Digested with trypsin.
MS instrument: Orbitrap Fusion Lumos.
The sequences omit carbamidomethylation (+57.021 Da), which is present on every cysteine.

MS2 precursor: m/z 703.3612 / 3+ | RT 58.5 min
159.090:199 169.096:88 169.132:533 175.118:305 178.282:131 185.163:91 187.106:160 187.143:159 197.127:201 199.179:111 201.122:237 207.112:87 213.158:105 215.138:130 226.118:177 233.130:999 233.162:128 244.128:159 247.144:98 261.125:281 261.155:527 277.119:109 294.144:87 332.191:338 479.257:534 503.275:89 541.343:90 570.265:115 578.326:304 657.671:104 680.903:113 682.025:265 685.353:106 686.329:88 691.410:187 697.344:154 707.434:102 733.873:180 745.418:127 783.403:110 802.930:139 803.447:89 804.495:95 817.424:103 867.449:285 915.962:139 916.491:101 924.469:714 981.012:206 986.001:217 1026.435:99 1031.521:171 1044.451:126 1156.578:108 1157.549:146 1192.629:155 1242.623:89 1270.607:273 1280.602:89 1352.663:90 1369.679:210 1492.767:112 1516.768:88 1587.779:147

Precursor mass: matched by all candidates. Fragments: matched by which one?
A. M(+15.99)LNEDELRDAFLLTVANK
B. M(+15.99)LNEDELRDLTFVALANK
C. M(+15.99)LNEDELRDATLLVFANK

M(+15.99)LNEDELRDATLLVFANK, choice C.

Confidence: confident
Identified fragments: 261.155 = y2 | 332.191 = y3 | 479.257 = y4 | 578.326 = y5 | 691.410 = y6 | 804.495 = y7 | 680.903 = y12++ | 745.418 = y13++ | 802.930 = y14++ | 867.449 = y15++ | 981.012 = y17++ | 261.125 = b2 | 924.469 = b16++ | 244.128 = y2-NH3 | 197.127 = b2-CH4SO | 233.130 = a2 | 682.025 = precursor-CH4SO+++ | 697.344 = precursor-H2O+++ | 185.163 = internal LV-CO | 187.143 = internal TL-CO | 213.158 = internal LV | 215.138 = internal TL | 247.144 = internal VF